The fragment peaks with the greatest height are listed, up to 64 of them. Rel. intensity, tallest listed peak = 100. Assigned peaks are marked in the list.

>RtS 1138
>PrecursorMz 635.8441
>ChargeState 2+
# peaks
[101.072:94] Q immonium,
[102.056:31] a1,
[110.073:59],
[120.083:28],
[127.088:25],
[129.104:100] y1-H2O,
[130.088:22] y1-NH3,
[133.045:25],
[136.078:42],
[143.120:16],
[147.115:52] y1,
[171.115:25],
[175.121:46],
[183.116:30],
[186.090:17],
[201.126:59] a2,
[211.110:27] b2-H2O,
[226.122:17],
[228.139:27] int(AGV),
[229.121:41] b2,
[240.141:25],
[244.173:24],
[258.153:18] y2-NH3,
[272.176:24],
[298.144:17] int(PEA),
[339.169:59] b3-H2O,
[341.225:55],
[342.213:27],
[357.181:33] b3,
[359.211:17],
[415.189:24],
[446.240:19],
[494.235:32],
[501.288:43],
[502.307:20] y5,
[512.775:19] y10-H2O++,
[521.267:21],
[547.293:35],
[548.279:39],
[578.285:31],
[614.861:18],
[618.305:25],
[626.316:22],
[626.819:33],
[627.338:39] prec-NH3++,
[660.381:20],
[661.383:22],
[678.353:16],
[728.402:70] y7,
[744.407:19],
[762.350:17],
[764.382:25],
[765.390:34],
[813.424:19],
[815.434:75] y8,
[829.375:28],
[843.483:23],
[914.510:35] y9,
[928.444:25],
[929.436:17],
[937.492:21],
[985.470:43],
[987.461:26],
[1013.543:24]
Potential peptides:
#1 EVQVSPEAGVQK (confidence 99%)
Molecular formula: C54H91N15O20; Precursor error: +13.5 ppm; Share of listed intensity explained: 41%; Backbone bonds with an ion: 6 of 11; Protein match: Filamin-C (FLNC, Q14315); Position in protein: 562-573; Species: Homo sapiens; Measured neutral mass: 1269.674 Da; Termini: one end was not made by the enzyme; Order not fixed by the main ion series: E1-V2, P6-E7, A8-Q11

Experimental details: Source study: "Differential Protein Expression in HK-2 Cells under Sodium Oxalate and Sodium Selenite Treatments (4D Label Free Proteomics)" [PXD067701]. This one is from Homo sapiens. Experimental condition: strain: HK-2; material: cells. The protein sample was treated with trypsin for digestion. Fragmentation: HCD; instrument: Q Exactive.